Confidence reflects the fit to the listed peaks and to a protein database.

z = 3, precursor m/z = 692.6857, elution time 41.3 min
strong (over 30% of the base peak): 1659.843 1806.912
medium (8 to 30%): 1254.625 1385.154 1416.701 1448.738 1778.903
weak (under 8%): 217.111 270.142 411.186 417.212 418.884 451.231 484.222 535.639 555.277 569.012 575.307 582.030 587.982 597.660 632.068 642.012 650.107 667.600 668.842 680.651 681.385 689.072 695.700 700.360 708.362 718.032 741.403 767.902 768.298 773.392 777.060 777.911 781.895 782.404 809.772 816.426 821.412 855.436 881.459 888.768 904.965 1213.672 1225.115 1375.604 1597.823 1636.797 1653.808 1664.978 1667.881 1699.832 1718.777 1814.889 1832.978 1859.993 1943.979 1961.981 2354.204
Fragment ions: none
Proposed peptide: unidentified
Precursor neutral mass: 2075.035 Da

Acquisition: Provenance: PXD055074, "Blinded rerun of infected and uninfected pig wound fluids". Sample species: Sus scrofa domesticus. Experimental condition: material: wound fluid from dressing; time: 24 hours post infection (day 1); extract: endogenous peptides (30 kDa filtrate). The protease here was trypsin. The instrument was timsTOF HT.